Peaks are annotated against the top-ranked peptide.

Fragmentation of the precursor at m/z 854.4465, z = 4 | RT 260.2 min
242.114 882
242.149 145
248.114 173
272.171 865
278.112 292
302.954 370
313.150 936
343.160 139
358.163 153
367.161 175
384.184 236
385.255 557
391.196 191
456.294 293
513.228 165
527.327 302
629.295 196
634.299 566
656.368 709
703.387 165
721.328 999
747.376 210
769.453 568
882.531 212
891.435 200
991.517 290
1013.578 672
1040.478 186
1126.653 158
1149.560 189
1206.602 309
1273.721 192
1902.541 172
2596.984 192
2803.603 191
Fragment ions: y2 at 272.171; b2 at 278.112; y3 at 385.255; b3 at 391.196; y4 at 456.294; y5 at 527.327; y6 at 656.368; b6 at 747.376; y7 at 769.453; y8 at 882.531; y9 at 1013.578; b8-NH3 at 1040.478; y10 at 1126.653; y11 at 1273.721
Peptide: YNLINEYFLVGVTEELEDFIMLLEAALPR
Est. probability: 90%
Other contenders: -
Mods: none
Formula: C159H244N34O47S
Precursor mass error: +2.9 ppm
Matched intensity: 44%
Backbone bonds with an ion: 13 of 28
Observed mass: 3413.757 Da
Order taken from the database: Y1-N2, I4-E6, Y7-D18, P28-R29

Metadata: Biological source: Homo sapiens. Peptides were produced with trypsin as the protease. Fragmentation was carried out by HCD.